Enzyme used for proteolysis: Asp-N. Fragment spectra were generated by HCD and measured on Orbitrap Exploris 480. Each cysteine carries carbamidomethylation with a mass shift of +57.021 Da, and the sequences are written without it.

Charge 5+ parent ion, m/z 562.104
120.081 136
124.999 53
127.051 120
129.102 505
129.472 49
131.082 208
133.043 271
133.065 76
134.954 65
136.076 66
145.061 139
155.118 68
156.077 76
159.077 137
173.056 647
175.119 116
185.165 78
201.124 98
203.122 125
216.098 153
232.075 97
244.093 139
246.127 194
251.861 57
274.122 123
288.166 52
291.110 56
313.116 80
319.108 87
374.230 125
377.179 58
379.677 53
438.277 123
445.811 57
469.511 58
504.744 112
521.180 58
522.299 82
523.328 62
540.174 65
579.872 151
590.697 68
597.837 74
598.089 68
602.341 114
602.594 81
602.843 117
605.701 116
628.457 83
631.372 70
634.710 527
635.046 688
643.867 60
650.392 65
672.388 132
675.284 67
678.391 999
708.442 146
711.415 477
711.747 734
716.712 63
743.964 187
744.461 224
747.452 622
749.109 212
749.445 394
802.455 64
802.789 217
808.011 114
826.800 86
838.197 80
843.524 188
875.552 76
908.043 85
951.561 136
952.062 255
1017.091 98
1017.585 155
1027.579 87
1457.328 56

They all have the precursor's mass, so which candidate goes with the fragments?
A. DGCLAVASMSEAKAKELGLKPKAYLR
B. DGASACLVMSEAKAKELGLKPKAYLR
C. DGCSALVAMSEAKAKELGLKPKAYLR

Pick B, DGASACLVMSEAKAKELGLKPKAYLR.

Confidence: 99%
Identified fragments: 131.082 internal AS-CO, 133.043 C(cam) immonium, 136.076 Y immonium, 145.061 a2, 159.077 internal AS, 173.056 b2, 175.119 y1, 216.098 a3, 232.075 internal AC, 244.093 b3, 246.127 internal CL-CO, 274.122 internal CL, 313.116 b4-H2O, 319.108 internal SAC, 374.230 y6²⁺, 438.277 y7²⁺, 522.299 y4, 523.328 y9²⁺, 579.872 y10²⁺, 605.701 y16³⁺, 634.710 y17³⁺, 635.046 y17³⁺+i, 650.392 y5, 675.284 b7, 678.391 y18³⁺, 708.442 y12²⁺, 711.415 y19³⁺, 711.747 y19³⁺+i, 743.964 y13²⁺, 744.461 y13²⁺+i, 747.452 y6, 749.109 y20³⁺, 749.445 y20³⁺+i, 802.455 y21³⁺, 808.011 y14²⁺, 843.524 y15²⁺, 875.552 y7, 908.043 y16²⁺, 951.561 y17²⁺, 952.062 y17²⁺+i, 1017.091 y18²⁺, 1017.585 y18²⁺+i